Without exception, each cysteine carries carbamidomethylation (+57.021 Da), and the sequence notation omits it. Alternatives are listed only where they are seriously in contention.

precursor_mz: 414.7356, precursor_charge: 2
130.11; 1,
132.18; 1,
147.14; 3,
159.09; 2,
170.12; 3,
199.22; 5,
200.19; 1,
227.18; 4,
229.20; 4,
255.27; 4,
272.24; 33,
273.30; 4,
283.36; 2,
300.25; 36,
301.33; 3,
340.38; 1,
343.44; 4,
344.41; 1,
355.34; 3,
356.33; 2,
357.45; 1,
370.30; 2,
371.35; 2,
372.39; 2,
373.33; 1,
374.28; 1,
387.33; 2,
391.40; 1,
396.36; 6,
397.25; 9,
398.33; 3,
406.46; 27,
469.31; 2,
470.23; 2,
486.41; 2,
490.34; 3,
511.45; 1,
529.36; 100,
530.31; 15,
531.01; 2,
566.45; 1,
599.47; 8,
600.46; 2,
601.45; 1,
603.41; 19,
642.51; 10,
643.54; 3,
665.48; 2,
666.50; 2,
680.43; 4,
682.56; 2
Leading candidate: WLGEPVK (prob. 95%)
Elemental formula: C40H61N9O10
Precursor mass error: +3.0 ppm
Residues the ladder does not order: G3-E4, P5-V6
Fragment ions:
ion	m/z
y1	147.14
y2-NH3	229.20
a2	272.24
b2	300.25
y3	343.44
y5	529.36
y5 isotope	530.31
y6	642.51
y6 isotope	643.54

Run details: Taxonomy: Bombyx mori. Sample details: strain: BmN4; material: cell lysate; extract: anti-Ago3 immunoprecipitate. Proteolytic enzyme: trypsin. Spectra were recorded on LTQ Orbitrap Velos using CID fragmentation. The fragment scans are low resolution (about ±0.5 m/z).